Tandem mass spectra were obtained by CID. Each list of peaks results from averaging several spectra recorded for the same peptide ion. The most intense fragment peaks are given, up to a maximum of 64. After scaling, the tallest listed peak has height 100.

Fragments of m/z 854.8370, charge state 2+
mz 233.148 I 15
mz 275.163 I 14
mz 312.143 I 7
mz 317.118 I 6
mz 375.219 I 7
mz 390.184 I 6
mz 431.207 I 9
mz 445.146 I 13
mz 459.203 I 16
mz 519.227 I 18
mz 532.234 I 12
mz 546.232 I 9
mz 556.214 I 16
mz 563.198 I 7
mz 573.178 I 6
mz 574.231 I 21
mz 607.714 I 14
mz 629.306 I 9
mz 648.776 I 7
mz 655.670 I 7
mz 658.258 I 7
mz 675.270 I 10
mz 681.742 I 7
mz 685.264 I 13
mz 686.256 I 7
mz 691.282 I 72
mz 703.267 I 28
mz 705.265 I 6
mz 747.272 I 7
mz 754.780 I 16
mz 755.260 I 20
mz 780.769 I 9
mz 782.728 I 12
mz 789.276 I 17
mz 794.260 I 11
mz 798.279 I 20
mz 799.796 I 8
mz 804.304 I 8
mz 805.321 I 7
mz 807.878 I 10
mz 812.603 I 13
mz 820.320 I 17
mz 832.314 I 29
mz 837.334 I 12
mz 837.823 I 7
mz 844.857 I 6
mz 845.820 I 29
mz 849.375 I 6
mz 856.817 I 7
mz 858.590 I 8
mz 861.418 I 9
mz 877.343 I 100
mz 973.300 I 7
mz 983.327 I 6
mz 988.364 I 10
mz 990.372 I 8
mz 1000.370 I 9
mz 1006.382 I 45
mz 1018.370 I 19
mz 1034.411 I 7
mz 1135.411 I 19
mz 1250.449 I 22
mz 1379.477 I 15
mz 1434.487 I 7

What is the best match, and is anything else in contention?
- LSEEDEEGEGDEDAGK (0.99)

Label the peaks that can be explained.
877.343: y9
691.282: y7
1006.382: y10
832.314: b7
845.820: precursor-H2O++
703.267: b6
1250.449: y12
574.231: b5
798.279: y15++
1135.411: y11
1018.370: b9
519.227: y5
789.276: y15-H2O++
820.320: y8
754.780: y14++
459.203: b4
556.214: b5-H2O
1379.477: y13
275.163: y3
685.264: b6-H2O
445.146: int(EEGE)
675.270: a6
988.364: y10-H2O
431.207: a4
1000.370: b9-H2O
546.232: a5
990.372: a9
804.304: a7
805.321: a7 iso1
681.742: y13-NH3++
686.256: b6-H2O iso1
312.143: b3-H2O
1434.487: b13
390.184: y4

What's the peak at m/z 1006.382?
m/z: 1006.382 | Ion: y10 | Description: the last 10 residues (EGEGDEDAGK), charge 1+

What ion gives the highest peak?
Ion y9 is the peak at m/z 877.343: the last 9 residues (GEGDEDAGK), charge 1+.

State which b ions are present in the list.
b4, b5, b6, b7, b9 and b13.